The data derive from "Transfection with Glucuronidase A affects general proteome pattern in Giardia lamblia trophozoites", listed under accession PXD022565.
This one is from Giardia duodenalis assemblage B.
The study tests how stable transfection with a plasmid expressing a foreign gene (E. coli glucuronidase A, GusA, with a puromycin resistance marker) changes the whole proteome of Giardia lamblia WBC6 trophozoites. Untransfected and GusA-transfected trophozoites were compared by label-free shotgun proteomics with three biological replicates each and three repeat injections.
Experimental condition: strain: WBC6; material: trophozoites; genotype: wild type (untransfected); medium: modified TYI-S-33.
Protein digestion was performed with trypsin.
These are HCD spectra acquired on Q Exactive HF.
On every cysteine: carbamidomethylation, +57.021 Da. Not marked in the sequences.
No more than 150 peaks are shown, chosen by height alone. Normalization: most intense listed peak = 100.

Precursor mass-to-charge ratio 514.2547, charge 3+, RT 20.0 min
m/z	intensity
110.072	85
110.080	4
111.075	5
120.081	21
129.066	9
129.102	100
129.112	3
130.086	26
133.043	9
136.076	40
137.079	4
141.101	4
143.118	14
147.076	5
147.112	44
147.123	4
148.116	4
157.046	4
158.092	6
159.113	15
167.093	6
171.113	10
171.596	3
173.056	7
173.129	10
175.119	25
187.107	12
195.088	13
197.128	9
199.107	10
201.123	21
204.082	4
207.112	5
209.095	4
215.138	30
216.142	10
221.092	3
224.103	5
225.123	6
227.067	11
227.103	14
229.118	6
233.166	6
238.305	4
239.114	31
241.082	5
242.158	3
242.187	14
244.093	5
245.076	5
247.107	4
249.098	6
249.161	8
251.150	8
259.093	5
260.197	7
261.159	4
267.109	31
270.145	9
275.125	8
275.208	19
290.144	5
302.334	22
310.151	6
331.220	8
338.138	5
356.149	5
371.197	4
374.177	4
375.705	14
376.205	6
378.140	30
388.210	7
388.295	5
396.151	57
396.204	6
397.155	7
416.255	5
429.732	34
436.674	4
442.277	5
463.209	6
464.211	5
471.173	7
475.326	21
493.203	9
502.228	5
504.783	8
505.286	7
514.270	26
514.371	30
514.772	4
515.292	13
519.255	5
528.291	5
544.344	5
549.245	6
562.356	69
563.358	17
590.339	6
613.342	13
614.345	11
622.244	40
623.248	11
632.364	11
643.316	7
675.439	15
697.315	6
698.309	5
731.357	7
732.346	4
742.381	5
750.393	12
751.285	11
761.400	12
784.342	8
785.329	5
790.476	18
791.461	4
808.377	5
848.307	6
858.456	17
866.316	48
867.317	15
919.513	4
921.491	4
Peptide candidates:
- HEEPEEDISSLKK [99%]
Monoisotopic mass: 1539.7417 Da; Matched intensity: 53%; Bond coverage: 11 of 12
Assigned peaks: Imm-H 110.072, Imm-H iso1 111.075, y1-H2O+ 129.102, y1-NH3+ 130.086, y1+ 147.112, y1+ iso1 148.116, IS-CO internal 173.129, EP-CO internal 199.107, IS internal 201.123, ED-H2O internal 227.067, EP internal 227.103, DI internal 229.118, a2+ 239.114, EE-H2O internal 241.082, LK internal 242.187, ED internal 245.076, b4++ 247.107, b2-H2O+ 249.098, EE internal 259.093, b2+ 267.109, y2+ 275.208, b3-H2O+ 378.140, y3+ 388.295, b3+ 396.151, b3+ iso1 397.155, PEED internal 471.173, y4+ 475.326, b4+ 493.203, y5-H2O+ 544.344, y5+ 562.356, y5+ iso1 563.358, b5+ 622.244, b5+ iso1 623.248, y6+ 675.439, b6+ 751.285, y7+ 790.476, b7-H2O+ 848.307, b7+ 866.316, b7+ iso1 867.317, y8+ 919.513